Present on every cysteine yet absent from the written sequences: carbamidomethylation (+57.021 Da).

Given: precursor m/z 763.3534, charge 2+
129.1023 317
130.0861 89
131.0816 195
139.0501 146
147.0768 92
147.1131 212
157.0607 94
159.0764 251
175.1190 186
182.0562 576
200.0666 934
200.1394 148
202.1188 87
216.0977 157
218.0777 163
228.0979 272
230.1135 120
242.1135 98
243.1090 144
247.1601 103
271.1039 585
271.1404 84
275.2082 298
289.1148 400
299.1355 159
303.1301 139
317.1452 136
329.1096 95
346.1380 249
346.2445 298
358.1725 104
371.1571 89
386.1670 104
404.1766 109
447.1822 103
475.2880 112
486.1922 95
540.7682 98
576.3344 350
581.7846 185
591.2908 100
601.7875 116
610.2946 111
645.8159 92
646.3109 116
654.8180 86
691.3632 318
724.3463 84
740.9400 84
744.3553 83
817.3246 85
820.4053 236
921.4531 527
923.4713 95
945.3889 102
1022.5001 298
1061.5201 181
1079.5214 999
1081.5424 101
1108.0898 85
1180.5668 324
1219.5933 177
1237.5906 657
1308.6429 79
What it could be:
#1 (+43.01)-SSAGTGTTEDTEAKK (0.99)
Mods: carbamylation on the N-terminus | Chemical formula: C59H100N18O29 | Calculated mass: 1524.6904 Da | Error: +1.2 ppm | Bond coverage: 13 of 14 | Protein: SAP domain-containing ribonucleoprotein (SARNP, P82979) | Position in protein: 186-200 | Measured neutral mass: 1524.692 Da | Stretches of unproven order: S1-S2
Fragment annotation: 129.1023 -> y1-H2O, 130.0861 -> y1-NH3, 131.0816 -> int SA-CO, 147.1131 -> y1, 159.0764 -> int SA, 200.0666 -> b2-H2O, 200.1394 -> int AK, 216.0977 -> int SAG, 218.0777 -> b2, 230.1135 -> int AGT, 271.1039 -> b3-H2O, 275.2082 -> y2, 289.1148 -> b3, 317.1452 -> int SAGT, 346.1380 -> b4, 346.2445 -> y3, 447.1822 -> b5, 475.2880 -> y4, 486.1922 -> b6-H2O, 576.3344 -> y5, 581.7846 -> y11-H2O^2+, 610.2946 -> y12-H2O^2+, 645.8159 -> y13-H2O^2+, 646.3109 -> y13-NH3^2+, 654.8180 -> y13^2+, 691.3632 -> y6, 820.4053 -> y7, 921.4531 -> y8, 1022.5001 -> y9, 1061.5201 -> y10-H2O, 1079.5214 -> y10, 1180.5668 -> y11, 1237.5906 -> y12

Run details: Derived from Homo sapiens. Experimental condition: clinical group: histologically normal; time: adult; material: monocytes; extract: basic reversed-phase peptide fractionation; method: basic reversed-phase fractionation, LTQ Orbitrap Elite; fraction: 21. The fragments were produced by HCD.